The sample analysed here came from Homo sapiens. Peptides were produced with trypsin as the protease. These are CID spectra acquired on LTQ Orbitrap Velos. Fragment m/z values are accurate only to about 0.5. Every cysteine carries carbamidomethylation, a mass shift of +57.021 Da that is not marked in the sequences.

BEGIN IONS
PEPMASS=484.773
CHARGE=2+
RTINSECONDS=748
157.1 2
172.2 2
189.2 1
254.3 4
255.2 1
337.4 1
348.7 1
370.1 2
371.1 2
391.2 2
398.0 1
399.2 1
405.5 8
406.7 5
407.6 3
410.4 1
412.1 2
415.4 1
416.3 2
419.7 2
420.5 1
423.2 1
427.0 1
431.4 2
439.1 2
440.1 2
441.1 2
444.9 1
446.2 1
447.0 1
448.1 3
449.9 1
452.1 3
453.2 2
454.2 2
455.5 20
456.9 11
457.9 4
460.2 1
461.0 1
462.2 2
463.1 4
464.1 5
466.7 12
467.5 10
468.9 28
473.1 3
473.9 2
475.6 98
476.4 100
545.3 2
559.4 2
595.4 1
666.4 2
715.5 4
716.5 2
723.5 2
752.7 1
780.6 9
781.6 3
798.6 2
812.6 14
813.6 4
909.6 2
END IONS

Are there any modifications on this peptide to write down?
Yes. The peptide carries the following: methylation on R11.

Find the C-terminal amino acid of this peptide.
R (arginine).

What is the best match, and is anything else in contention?
1. RPGVGAGAGGR(+14.02), 0.99

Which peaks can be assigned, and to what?
254.3 b2
475.6 parent-H2O++
666.4 b8
715.5 y9
716.5 y9 M+1
780.6 b10
781.6 b10 M+1
812.6 y10
813.6 y10 M+1

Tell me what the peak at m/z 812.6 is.
That's y10 at m/z 812.6, in other words the last 10 residues (PGVGAGAGGR), charge 1+.